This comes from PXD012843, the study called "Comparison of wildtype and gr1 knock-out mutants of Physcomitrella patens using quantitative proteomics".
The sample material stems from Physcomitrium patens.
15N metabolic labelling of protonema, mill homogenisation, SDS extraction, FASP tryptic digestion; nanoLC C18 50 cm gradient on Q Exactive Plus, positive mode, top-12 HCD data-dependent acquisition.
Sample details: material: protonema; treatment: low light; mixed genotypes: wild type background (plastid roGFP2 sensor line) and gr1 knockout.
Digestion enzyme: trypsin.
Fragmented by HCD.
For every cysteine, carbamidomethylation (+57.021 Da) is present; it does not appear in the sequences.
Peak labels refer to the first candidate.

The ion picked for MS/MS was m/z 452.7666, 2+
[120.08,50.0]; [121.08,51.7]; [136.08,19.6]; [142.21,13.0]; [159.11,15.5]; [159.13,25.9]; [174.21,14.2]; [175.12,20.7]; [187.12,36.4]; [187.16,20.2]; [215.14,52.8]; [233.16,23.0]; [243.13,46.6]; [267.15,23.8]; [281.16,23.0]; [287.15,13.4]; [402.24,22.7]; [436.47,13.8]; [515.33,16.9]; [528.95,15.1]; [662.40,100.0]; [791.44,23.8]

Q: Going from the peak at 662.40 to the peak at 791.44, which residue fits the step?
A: The separation is 129.04, consistent with glutamate (E) at residue mass 129.04.

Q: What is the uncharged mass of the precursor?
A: A neutral mass of 903.519 Da follows from (m/z − 1.00728) × 2.

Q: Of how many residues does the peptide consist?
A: Its length is 8 residues.

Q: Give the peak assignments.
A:
- 175.12: y1 +R
- 402.24: y4 +AVG
- 515.33: y5 +I
- 662.40: y6 +F
- 791.44: y7 +E
- 243.13: b2 +LE
- 215.14: a2
- 120.08: immonium F

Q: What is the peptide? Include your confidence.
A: LEFIAVGR (prob. 0.90) or IELLNFR (prob. 0.05)
The evidence is split between these peptides.

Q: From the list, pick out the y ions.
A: y1, y4, y5, y6 and y7.

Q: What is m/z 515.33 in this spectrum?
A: m/z 515.33, ion y5, the last 5 residues (IAVGR), charge 1+.

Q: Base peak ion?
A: Identity of m/z 662.40: y6 - the last 6 residues (FIAVGR), charge 1+.

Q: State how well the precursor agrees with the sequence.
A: The mass error is +0.9 ppm, as the calculated m/z is 452.7662.